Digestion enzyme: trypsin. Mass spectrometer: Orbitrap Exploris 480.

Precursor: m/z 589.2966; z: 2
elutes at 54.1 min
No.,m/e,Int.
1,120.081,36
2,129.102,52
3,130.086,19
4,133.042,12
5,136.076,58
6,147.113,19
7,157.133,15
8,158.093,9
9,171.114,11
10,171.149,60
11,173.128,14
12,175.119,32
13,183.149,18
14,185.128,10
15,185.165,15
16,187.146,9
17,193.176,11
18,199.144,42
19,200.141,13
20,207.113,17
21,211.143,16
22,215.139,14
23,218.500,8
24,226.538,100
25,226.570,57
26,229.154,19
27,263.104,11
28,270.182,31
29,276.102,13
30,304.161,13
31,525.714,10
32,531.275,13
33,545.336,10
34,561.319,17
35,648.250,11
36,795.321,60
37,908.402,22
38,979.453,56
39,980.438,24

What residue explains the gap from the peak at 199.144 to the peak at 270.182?
A difference of 71.038 is observed; it matches alanine (A), residue mass 71.037.

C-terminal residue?
E, that is, glutamate.

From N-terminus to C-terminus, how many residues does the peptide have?
Its length is 10 residues.

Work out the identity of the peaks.
imm F (120.081), a2 (171.149), b2 (199.144), b3 (270.182), y2 (304.161), y5 (648.250), y6 (795.321), y7 (908.402), y8 (979.453)

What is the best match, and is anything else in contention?
- VVAIFDNDRE, 99%

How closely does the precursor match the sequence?
Theoretical m/z 589.2960; mass error +1.0 ppm.